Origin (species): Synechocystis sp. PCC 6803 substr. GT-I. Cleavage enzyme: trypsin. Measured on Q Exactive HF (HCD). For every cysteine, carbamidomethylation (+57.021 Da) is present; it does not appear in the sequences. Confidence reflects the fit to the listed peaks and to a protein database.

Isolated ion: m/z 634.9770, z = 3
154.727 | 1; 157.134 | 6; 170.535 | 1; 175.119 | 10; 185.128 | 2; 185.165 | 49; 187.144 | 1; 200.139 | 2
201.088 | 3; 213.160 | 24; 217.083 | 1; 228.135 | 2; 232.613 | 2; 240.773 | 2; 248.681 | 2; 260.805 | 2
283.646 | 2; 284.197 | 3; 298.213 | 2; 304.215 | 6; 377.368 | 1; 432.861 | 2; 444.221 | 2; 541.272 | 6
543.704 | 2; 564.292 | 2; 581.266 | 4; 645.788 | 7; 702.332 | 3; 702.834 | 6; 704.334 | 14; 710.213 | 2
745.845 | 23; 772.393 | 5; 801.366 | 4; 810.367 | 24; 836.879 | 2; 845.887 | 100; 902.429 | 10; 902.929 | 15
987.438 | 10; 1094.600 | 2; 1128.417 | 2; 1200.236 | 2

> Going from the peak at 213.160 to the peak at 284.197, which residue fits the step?
Spacing 71.037 -> alanine (A), residue mass 71.037.

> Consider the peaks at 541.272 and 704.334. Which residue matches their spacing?
The match is tyrosine (Y): gap 163.062, residue mass 163.063.

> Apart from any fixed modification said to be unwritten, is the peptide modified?
No modifications to list.

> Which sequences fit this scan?
VLAESIEADRDYPPGDR
ID confidence: 0.99

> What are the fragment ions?
mz,ion
175.119,y1
444.221,y4
541.272,y5
704.334,y6
581.266,y10²⁺
645.788,y11²⁺
702.332,y12²⁺
745.845,y13²⁺
810.367,y14²⁺
845.887,y15²⁺
902.429,y16²⁺
213.160,b2
284.197,b3
836.879,y15-H2O²⁺
185.165,a2
157.134,LA-CO internal
185.128,LA internal
201.088,AE internal
217.083,ES internal
902.929,y16²⁺+i

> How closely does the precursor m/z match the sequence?
The error is -1.4 ppm relative to the theoretical m/z of 634.9779.

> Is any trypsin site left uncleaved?
Cleavage was missed after R10, for a total of 1.